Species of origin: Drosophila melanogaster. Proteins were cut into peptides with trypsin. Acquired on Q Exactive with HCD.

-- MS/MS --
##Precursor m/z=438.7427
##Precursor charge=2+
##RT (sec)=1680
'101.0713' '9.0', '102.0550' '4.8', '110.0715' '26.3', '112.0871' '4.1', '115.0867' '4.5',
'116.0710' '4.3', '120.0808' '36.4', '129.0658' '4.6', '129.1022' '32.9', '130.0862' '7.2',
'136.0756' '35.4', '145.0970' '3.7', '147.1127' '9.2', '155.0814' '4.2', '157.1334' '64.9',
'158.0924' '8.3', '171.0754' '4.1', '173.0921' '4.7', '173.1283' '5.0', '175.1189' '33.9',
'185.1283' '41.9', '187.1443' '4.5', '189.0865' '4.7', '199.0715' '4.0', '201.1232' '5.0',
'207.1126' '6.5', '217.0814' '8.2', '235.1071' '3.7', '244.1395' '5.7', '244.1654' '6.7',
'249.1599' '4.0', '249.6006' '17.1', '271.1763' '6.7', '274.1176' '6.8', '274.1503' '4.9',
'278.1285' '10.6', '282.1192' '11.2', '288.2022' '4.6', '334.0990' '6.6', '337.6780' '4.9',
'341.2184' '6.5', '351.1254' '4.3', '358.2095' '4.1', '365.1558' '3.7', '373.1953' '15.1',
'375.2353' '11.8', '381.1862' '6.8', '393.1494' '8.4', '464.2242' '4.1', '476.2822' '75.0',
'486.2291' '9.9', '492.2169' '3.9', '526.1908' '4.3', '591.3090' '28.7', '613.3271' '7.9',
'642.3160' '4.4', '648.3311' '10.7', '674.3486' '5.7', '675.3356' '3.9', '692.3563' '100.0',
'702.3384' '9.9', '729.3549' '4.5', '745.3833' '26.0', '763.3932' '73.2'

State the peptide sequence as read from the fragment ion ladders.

Precursor m/z 438.7427, charge 2+, neutral mass 875.471 Da.

Series: y; read from: C-terminus; start: water plus a proton (19.018):
y1 175.1189: +156.1011 = R
y2 288.2022: +113.0833 = L/I
y3 375.2353: +87.0331 = S
y4 476.2822: +101.0469 = T
y5 591.3090: +115.0268 = D
y6 692.3563: +101.0473 = T
y7 763.3932: +71.0369 = A
The last y ion falls 113.08 short of MH+, which corresponds to L/I

The matched peptide is IATDTSLR, calculated mass 875.471 Da. Note that the steps do not separate L from I.

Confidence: 0.99
Ion assignments: y1 at 175.1189 | y2 at 288.2022 | y3 at 375.2353 | y4 at 476.2822 | y5 at 591.3090 | y6 at 692.3563 | y7 at 763.3932 | b2 at 185.1283 | y1-NH3 at 158.0924 | y2-NH3 at 271.1763 | y3-NH3 at 358.2095 | y6-H2O at 674.3486 | y6-NH3 at 675.3356 | y6-H2O++ at 337.6780 | y7-H2O at 745.3833 | y7-H2O++ at 373.1953 | a2 at 157.1334 | internal AT-CO at 145.0970 | internal AT-H2O at 155.0814 | internal TS-H2O at 171.0754 | internal AT at 173.0921 | internal SL-CO at 173.1283 | internal TS at 189.0865 | internal TD-H2O at 199.0715 | internal SL at 201.1232 | internal TD at 217.0814 | imm(R-NH3) at 112.0871